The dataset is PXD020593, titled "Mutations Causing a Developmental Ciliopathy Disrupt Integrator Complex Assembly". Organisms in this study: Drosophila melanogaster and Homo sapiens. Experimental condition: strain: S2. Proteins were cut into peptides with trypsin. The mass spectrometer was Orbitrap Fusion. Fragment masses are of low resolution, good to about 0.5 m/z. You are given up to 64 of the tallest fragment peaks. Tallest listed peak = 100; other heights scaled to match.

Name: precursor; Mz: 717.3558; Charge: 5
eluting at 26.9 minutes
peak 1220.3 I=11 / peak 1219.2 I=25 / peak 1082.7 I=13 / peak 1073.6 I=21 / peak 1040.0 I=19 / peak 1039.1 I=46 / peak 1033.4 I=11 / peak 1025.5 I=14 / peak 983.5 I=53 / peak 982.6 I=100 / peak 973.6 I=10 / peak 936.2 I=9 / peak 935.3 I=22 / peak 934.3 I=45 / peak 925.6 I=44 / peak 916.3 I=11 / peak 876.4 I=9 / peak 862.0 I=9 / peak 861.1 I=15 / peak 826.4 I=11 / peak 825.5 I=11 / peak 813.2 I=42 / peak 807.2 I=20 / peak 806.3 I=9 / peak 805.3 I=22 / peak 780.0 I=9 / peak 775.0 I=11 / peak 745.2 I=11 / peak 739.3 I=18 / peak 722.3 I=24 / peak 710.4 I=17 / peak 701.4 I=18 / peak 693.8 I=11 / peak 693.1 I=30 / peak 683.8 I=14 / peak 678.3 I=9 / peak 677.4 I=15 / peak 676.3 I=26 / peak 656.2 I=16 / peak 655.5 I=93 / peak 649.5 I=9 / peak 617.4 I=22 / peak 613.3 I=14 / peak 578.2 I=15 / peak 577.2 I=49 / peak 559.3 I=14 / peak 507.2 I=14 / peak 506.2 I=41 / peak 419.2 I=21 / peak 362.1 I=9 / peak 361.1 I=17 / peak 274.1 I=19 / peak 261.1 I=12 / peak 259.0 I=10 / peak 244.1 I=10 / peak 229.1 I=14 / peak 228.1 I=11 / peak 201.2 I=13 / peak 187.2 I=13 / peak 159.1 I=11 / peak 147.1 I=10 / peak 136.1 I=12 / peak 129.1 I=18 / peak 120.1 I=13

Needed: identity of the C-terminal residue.
Lysine (K)

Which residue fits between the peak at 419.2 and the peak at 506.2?
The gap equals 87.0 and corresponds to serine (S), which has a residue mass of 87.0.

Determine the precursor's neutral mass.
M = (m/z − 1.00728) × 5 = 3581.743 Da.

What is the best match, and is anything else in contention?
{"TLHC[Carbamidomethyl]RPIASLDHFTAENLSSADLVEEVASGTNK": 0.99}

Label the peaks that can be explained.
120.1 = Imm-F, 147.1 = y(1), 187.2 = a(2), 244.1 = y(2)-17, 261.1 = y(2), 362.1 = y(3), 419.2 = y(4), 506.2 = y(5), 507.2 = y(5) 13C, 577.2 = y(6), 578.2 = y(6) 13C, 655.5 = b(17)(3+), 676.3 = y(7), 677.4 = y(7) 13C, 701.4 = b(12)(2+), 710.4 = y(14)(2+), 775.0 = b(13)(2+) or b(21)(3+), 805.3 = y(8), 806.3 = y(8) 13C, 813.2 = b(22)(3+), 825.5 = b(14)(2+), 861.1 = b(15)(2+), 925.6 = b(16)(2+), 934.3 = y(9), 935.3 = y(9) 13C, 973.6 = b(17)-18(2+), 982.6 = b(17)(2+), 1033.4 = y(10), 1039.1 = b(18)(2+), 1073.6 = b(19)-18(2+), 1082.7 = b(19)(2+) or y(21)-18(2+), 1219.2 = b(22)(2+)

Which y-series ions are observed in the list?
y1, y2, y3, y4, y5, y6, y7, y8, y9, y10 and y14.